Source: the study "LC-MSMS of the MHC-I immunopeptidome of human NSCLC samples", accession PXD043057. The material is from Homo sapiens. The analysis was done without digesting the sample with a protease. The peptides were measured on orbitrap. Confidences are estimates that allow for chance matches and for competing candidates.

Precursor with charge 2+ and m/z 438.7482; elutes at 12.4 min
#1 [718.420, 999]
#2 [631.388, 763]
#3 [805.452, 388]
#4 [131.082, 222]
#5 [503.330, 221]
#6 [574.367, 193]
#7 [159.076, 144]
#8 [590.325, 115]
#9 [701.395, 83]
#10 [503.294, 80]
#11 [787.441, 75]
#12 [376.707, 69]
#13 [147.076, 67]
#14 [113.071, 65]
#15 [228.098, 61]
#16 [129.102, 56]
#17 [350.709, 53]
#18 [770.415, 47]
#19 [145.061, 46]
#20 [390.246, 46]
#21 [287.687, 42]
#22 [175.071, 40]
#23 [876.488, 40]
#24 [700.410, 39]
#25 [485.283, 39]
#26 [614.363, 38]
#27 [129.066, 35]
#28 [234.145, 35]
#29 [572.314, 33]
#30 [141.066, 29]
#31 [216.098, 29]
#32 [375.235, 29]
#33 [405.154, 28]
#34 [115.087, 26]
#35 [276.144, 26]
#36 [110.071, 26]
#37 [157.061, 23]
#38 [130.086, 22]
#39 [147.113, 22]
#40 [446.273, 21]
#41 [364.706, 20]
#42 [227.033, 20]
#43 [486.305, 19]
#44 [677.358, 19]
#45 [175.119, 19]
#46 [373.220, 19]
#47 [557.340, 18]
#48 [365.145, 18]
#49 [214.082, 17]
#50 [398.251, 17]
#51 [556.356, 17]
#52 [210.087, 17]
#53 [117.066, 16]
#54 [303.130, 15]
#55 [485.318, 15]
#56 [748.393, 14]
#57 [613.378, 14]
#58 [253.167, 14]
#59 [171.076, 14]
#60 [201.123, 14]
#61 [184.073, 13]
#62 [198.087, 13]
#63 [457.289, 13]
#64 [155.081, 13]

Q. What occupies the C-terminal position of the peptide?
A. K (lysine).

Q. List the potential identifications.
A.
1. ASSGALRSK - 99%

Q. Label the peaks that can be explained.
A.
| m/z | ion |
|---|---|
| 147.113 | y1 |
| 234.145 | y2 |
| 390.246 | y3 |
| 503.330 | y4 |
| 574.367 | y5 |
| 287.687 | y5²⁺ |
| 631.388 | y6 |
| 718.420 | y7 |
| 805.452 | y8 |
| 159.076 | b2 |
| 303.130 | b4 |
| 129.102 | y1-H2O |
| 130.086 | y1-NH3 |
| 373.220 | y3-NH3 |
| 485.318 | y4-H2O |
| 486.305 | y4-NH3 |
| 556.356 | y5-H2O |
| 557.340 | y5-NH3 |
| 613.378 | y6-H2O |
| 614.363 | y6-NH3 |
| 700.410 | y7-H2O |
| 701.395 | y7-NH3 |
| 350.709 | y7-H2O²⁺ |
| 787.441 | y8-H2O |
| 141.066 | b2-H2O |
| 228.098 | b3-H2O |
| 131.082 | a2 |
| 876.488 | precursor |
| 117.066 | internal-SG-CO |
| 129.066 | internal-GA |
| 145.061 | internal-SG |
| 147.076 | internal-SS-CO |
| 157.061 | internal-SS-H2O |
| 175.071 | internal-SS |
| 198.087 | internal-SGA-H2O |
| 216.098 | internal-SGA |
| 398.251 | internal-GALR |

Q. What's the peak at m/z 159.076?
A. m/z 159.076 is due to b2, that is, the first 2 residues (AS), charge 1+.